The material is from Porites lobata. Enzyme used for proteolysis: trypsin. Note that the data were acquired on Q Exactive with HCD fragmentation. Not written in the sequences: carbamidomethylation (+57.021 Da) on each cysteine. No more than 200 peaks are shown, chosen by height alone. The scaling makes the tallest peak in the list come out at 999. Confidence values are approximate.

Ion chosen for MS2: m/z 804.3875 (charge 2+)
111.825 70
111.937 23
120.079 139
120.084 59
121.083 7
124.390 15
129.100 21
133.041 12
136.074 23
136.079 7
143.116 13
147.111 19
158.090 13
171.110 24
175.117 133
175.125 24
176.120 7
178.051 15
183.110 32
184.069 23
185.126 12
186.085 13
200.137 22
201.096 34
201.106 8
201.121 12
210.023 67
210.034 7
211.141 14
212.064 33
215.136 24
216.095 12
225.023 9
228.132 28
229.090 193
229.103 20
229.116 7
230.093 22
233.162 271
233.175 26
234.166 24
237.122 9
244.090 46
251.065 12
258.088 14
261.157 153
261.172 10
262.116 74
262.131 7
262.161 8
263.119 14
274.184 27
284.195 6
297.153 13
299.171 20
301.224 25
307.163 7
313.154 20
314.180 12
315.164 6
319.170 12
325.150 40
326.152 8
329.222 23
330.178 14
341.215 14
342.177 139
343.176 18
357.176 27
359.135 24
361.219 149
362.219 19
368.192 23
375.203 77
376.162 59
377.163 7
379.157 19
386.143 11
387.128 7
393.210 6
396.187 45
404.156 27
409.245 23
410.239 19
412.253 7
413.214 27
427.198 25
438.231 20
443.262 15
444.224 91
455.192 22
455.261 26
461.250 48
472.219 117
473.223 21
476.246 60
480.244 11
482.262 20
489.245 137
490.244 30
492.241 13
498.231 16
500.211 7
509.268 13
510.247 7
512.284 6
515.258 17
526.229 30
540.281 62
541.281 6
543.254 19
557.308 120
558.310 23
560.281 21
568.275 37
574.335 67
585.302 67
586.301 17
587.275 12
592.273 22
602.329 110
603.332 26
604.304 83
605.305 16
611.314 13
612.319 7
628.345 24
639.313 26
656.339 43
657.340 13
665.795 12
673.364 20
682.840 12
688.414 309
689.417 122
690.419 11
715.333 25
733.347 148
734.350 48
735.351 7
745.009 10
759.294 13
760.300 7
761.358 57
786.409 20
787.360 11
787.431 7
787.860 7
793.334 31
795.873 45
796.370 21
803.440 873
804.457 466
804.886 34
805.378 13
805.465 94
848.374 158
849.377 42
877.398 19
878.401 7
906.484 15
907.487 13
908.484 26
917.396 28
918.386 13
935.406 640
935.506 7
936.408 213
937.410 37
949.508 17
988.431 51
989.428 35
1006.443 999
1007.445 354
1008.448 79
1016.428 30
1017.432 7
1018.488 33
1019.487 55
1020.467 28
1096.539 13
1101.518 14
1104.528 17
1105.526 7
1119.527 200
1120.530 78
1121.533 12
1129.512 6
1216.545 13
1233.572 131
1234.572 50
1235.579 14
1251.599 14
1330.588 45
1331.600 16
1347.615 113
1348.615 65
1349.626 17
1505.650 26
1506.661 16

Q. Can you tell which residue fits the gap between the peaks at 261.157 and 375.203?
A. It works out to 114.046, which fits asparagine (N) (residue mass 114.043).

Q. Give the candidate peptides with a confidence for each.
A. LFNNLASDEQDSVR (99%)

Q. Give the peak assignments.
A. 175.117 (y1), 274.184 (y2), 361.219 (y3), 476.246 (y4), 604.304 (y5), 733.347 (y6), 848.374 (y7), 935.406 (y8), 1006.443 (y9), 1119.527 (y10), 1233.572 (y11), 1347.615 (y12), 261.157 (b2), 375.203 (b3), 489.245 (b4), 602.329 (b5), 673.364 (b6), 158.090 (y1-NH3), 587.275 (y5-NH3), 715.333 (y6-H2O), 917.396 (y8-H2O), 918.386 (y8-NH3), 988.431 (y9-H2O), 1101.518 (y10-H2O), 1216.545 (y11-NH3), 1330.588 (y12-NH3), 665.795 (y12-NH3(2+)), 472.219 (b4-NH3), 585.302 (b5-NH3), 656.339 (b6-NH3), 233.162 (a2), 461.250 (a4), 574.335 (a5), 795.873 (prec-NH3(2+)), 185.126 (int LA), 228.132 (int NL), 299.171 (int NLA), 342.177 (int NNL), 376.162 (int FNN), 413.214 (int NNLA), 120.079 (imm F), 121.083 (imm F isotope), 176.120 (y1 isotope), 234.166 (a2 isotope), 362.219 (y3 isotope), 377.163 (int FNN isotope), 473.223 (b4-NH3 isotope), 490.244 (b4 isotope), 586.301 (b5-NH3 isotope), 603.332 (b5 isotope), 605.305 (y5 isotope), 657.340 (b6-NH3 isotope), 734.350 (y6 isotope), 735.351 (y6 2nd isotope), 796.370 (prec-NH3(2+) isotope), 849.377 (y7 isotope), 936.408 (y8 isotope), 937.410 (y8 2nd isotope), 989.428 (y9-H2O isotope), 1007.445 (y9 isotope), 1008.448 (y9 2nd isotope), 1120.530 (y10 isotope), 1121.533 (y10 2nd isotope), 1234.572 (y11 isotope), 1235.579 (y11 2nd isotope), 1331.600 (y12-NH3 isotope), 1348.615 (y12 isotope), 1349.626 (y12 2nd isotope)

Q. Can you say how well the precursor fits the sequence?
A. Expected m/z 804.3866; deviation +1.1 ppm.